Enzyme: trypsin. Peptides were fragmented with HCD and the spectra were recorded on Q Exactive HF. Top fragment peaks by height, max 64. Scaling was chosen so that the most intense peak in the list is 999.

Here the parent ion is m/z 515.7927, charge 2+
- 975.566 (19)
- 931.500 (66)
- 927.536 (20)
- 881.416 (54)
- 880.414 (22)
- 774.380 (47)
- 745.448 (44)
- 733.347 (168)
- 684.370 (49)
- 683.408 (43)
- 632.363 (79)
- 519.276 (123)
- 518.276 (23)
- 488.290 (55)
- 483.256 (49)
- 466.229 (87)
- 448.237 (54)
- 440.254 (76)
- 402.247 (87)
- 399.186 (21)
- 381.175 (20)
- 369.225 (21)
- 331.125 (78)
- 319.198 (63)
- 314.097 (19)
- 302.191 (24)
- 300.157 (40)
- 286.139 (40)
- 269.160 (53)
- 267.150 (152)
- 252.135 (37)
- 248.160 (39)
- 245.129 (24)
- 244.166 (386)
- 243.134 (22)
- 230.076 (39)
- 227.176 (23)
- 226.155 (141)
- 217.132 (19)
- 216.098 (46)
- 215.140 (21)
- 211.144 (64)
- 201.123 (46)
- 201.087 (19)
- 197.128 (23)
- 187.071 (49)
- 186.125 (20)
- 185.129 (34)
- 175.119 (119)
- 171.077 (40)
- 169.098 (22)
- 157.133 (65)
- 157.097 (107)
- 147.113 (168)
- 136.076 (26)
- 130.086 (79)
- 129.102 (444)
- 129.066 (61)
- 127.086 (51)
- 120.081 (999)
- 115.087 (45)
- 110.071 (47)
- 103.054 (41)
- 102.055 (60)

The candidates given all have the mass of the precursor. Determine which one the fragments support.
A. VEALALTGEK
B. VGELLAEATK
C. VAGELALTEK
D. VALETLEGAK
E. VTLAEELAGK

B

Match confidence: 0.99
Matched peaks:
immonium E: 102.055
a2: 129.102
y1-NH3: 130.086
y1: 147.113
b2: 157.097
y2: 248.160
b3: 286.139
internal-GEL: 300.157
y3: 319.198
y4: 448.237
y5: 519.276
y6: 632.363
y7: 745.448
y9: 931.500